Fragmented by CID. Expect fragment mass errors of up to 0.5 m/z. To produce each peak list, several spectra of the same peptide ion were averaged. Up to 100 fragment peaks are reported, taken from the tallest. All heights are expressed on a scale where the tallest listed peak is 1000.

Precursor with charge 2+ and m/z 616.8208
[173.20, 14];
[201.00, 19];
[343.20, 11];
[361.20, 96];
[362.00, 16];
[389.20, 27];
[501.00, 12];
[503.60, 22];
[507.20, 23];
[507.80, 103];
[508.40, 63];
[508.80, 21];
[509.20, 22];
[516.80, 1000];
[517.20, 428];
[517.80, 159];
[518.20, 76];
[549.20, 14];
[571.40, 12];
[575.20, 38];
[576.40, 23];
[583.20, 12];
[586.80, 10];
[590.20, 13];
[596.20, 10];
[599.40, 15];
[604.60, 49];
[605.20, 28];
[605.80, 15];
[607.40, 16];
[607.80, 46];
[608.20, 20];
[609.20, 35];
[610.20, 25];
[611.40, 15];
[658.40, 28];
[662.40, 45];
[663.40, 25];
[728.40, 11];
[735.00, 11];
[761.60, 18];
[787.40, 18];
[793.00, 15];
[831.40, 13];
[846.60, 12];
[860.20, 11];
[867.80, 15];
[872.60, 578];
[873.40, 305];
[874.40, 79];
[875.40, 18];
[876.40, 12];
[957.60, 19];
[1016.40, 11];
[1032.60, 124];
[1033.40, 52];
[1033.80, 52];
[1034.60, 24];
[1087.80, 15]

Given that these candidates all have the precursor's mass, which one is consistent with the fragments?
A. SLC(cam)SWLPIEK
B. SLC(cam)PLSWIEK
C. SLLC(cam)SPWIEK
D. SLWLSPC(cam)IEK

The peptide is SLC(cam)PLSWIEK (B). Matching b and y ions: 8 for A, 11 for B, 7 for C and 7 for D.

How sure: 99%
Fragment annotation:
361.20	b3
389.20	y3
507.80	y8-H2O^2
516.80	y8^2
607.80	p-H2O^2
658.40	b6
662.40	y5
663.40	y5 M+1
872.60	y7
873.40	y7 M+1
1032.60	y8
1033.40	y8 M+1